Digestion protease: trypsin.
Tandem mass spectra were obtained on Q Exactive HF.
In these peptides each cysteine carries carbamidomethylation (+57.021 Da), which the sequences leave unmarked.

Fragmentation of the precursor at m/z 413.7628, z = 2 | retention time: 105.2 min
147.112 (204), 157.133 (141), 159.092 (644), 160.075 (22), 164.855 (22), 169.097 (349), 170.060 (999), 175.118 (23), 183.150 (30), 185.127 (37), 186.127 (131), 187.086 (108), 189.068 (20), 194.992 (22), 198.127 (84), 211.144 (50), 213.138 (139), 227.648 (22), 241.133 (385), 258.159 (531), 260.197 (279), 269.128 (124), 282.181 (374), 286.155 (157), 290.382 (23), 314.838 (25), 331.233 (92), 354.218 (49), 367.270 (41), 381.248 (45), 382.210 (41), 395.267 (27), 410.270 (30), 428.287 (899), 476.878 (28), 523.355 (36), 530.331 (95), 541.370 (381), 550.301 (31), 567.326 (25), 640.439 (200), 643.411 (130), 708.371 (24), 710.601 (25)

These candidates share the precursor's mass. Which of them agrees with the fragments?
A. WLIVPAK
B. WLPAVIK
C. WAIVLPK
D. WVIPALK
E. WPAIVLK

WVIPALK, candidate D. The number of matched b and y ions is 2 for A, 4 for B, 2 for C, 8 for D and 4 for E.

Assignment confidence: very high, 99%
Peak identities: y1 at 147.112, int AL-CO at 157.133, Imm-W at 159.092, int PA at 169.097, int IP-CO at 183.150, int AL at 185.127, int IP at 211.144, a2 at 258.159, y2 at 260.197, int IPA at 282.181, b2 at 286.155, y3 at 331.233, int VIPA at 381.248, int IPAL at 395.267, y4 at 428.287, y5 at 541.370, b5 at 567.326, y6 at 640.439